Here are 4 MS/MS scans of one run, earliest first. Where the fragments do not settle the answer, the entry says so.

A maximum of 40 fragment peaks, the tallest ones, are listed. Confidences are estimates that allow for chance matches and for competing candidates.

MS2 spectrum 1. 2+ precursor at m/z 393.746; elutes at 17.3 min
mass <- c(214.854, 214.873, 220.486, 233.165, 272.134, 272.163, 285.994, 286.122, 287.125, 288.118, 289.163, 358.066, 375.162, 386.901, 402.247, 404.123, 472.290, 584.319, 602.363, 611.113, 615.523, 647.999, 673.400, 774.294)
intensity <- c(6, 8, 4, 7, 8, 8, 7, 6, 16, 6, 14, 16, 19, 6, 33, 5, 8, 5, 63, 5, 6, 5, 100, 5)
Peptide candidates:
- LASILNR - 40%
- LASLLNR - 40%
Fragment assignments (first sequence):
- y2-NH3, 272.13
- b3, 272.16
- y2, 289.16
- y3, 402.25
- y5, 602.36
- y6, 673.40

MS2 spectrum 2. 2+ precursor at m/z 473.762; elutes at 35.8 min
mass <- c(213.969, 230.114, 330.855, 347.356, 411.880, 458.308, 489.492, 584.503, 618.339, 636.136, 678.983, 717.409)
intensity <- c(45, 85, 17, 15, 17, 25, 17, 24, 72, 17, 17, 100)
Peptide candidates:
- TQVC[Carbamidomethyl]GILR - 85%
From protein: Glucose-6-phosphate 1-dehydrogenase (G6PD, P11413)
Organism: Homo sapiens
Fragment assignments:
- b2, 230.11
- y4, 458.31
- y5, 618.34
- y6, 717.41

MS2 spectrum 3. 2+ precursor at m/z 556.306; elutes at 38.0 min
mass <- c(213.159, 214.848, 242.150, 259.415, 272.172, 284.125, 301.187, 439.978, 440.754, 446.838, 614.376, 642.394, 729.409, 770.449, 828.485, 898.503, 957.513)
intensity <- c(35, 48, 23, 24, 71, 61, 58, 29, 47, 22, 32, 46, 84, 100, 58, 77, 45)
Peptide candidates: no peptide assigned

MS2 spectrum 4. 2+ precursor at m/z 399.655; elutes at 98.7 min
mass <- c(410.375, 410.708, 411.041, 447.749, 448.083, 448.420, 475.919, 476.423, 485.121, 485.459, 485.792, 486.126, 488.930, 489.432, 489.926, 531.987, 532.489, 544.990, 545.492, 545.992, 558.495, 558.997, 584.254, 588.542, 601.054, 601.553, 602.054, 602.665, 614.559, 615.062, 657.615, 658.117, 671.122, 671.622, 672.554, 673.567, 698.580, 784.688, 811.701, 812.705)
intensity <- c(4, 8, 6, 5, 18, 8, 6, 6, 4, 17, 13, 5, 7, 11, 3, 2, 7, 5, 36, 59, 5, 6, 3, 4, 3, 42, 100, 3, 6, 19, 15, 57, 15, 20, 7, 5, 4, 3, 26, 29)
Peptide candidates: no reliable match

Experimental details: Taxon: Homo sapiens. Recorded for this sample: strain: HepG2; material: cells; health: hepatoblastoma; genotype: wild type; extract: lysine lactylation peptide enrichment (pan anti-Kla). Digestion of the proteins employed trypsin. Acquisition: HCD on Q Exactive HF.